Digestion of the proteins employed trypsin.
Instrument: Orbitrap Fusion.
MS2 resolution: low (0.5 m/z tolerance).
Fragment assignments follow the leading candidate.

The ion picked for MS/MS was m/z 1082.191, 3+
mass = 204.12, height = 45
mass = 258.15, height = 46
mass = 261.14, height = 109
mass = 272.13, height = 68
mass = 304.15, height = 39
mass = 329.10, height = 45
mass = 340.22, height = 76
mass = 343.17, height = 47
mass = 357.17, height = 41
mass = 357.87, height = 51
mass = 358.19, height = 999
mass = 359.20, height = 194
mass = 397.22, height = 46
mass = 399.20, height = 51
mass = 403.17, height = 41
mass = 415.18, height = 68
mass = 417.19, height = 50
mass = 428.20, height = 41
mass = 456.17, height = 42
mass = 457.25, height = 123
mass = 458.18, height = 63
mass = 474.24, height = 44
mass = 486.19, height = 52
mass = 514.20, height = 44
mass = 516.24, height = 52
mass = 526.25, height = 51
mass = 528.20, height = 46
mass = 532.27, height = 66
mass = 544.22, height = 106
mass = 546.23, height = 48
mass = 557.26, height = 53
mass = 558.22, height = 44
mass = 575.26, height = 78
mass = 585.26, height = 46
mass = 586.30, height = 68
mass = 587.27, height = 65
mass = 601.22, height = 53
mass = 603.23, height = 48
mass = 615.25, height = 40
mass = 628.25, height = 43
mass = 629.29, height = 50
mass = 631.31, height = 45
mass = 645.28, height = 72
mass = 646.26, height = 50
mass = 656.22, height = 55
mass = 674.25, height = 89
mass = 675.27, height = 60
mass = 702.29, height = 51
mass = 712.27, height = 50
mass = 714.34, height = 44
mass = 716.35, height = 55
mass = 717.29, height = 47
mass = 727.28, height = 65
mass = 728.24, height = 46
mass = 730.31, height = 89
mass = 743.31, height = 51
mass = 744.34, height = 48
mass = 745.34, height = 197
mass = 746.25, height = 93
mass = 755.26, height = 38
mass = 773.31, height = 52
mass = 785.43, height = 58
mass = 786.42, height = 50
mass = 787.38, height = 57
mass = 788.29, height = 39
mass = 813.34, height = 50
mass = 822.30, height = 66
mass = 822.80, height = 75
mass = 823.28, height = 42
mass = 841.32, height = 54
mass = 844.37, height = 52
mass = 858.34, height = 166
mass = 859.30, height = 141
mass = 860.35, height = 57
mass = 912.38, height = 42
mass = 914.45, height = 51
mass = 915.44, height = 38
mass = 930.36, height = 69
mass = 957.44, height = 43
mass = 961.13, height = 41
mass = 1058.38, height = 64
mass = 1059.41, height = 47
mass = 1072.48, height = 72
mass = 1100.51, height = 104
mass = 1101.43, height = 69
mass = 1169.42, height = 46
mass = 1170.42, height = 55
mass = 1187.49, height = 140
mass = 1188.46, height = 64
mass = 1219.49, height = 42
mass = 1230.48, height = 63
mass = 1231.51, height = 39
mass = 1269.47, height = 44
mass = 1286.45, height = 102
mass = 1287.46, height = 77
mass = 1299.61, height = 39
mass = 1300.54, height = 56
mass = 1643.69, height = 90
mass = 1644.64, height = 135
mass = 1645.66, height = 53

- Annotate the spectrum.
    204.12 y2
  261.14 y3
  272.13 b3
  340.22 y4-H2O
  358.19 y4
  359.20 y4 iso1
  403.17 b4
  457.25 y5
  575.26 b6
  586.30 y6
  656.22 b7-H2O
  674.25 b7
  714.34 y7
  727.28 b8-H2O
  730.31 y14 2+
  745.34 b8
  746.25 b8 iso1
  785.43 y8
  858.34 b9
  914.45 y9
  915.44 y9 iso1
  957.44 b10
  1072.48 b11
  1100.51 y11
  1101.43 y11 iso1
  1219.49 b12
  1286.45 y25 2+
  1643.69 y16

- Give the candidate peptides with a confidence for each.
  AAEMGDVAIVDFVGIIPSETEGEEAQEVPGGK [very strong]

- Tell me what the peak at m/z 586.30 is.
  At m/z 586.30: y6, corresponding to the last 6 residues (EVPGGK), charge 1+.

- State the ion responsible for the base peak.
  The signal at m/z 358.19 is annotated y4: the last 4 residues (PGGK), charge 1+.